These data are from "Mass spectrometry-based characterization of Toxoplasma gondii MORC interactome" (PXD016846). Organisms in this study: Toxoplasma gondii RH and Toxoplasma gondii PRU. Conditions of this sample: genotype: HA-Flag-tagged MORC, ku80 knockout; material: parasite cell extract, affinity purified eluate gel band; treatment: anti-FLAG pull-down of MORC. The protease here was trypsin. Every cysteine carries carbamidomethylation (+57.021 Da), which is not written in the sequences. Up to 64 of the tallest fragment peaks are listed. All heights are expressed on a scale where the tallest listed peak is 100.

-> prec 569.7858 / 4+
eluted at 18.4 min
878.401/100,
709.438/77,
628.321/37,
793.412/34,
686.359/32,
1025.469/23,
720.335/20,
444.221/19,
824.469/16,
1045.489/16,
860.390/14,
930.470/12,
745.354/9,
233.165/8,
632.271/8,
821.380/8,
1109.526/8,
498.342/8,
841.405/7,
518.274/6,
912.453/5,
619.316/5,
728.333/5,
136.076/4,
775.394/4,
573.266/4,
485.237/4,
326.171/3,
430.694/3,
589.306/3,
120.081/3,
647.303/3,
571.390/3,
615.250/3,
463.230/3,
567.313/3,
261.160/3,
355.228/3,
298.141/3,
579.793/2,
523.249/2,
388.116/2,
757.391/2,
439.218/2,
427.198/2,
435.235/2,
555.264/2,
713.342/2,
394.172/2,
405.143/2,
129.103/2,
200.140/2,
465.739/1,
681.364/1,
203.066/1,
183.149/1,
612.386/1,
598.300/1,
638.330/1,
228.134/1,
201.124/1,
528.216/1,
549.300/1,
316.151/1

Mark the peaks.
439.218,y3 +YEK
567.313,y4 +K
793.412,y6 +PE
930.470,y7 +H
465.739,y7^2
1045.489,y8 +D
523.249,y8^2
579.793,y9^2 +I
628.321,y10^2 +P
228.134,b2 +NL
485.237,b4 +QE
632.271,b5 +M(ox)
745.354,b6 +I
129.103,y1-H2O
549.300,y4-H2O
775.394,y6-H2O
912.453,y7-H2O
619.316,y10-H2O^2
757.391,y12-H2O^2
615.250,b5-NH3
728.333,b6-NH3
841.405,b7-NH3
200.140,a2
326.171,internal-PID
405.143,internal-QEM(ox)
463.230,internal-PIDH
647.303,internal-PEKYE
136.076,Y immonium

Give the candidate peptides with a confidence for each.
NLQEM(ox)ILYPIDHPEKYEK (confidence 0.99)
Probably mixed in: LFGTFEPGDR (2+, m/z 569.78): b2 261.160, y4 444.221, y5 573.266, y6 720.335, y7 821.380, y8 878.401, y9 1025.469